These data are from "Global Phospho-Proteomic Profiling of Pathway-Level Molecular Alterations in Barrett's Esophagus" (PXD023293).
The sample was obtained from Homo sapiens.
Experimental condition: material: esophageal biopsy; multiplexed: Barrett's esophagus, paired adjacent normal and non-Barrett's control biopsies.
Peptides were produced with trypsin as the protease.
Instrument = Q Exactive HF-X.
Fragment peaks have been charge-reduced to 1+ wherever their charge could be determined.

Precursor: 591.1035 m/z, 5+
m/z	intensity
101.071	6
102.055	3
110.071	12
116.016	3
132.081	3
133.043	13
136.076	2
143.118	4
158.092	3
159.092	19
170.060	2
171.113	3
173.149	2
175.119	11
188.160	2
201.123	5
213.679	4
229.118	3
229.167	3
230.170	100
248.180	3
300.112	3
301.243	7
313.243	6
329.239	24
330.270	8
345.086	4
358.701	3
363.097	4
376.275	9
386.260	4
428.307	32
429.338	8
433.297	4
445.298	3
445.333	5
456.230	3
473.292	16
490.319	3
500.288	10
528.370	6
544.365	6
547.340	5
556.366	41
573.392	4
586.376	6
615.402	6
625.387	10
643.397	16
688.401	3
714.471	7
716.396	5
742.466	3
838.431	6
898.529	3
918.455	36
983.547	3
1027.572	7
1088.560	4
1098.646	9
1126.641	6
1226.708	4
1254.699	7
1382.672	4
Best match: [TMT6plex]-EIRPNSTVQWEEVC[Carbamidomethyl]RPWVSGHR
Conf.: 90%
PTMs: a TMT 6/10/11-plex tag on the N-terminus and carbamidomethylation on C14 | Elemental formula: C126[13C]4H200N39[15N]O37S | Matched intensity: 37% | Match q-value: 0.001 | Organism: Homo sapiens | Precursor neutral mass: 2950.481 Da | Stretches of unproven order: E1-T7, W10-E11, E12-R15, P16-V18, S19-H21
Peaks accounted for: 101.071 imm Q, 102.055 imm E, 110.071 imm H, 133.043 imm C(cam), 158.092 y_1-NH3, 159.092 imm W, 175.119 y_1, 230.170 whole tag, 456.230 y_4, 838.431 y_7, 1027.572 b_7, 1098.646 a_8, 1126.641 b_8, 1226.708 a_9, 1254.699 b_9, 1382.672 y_11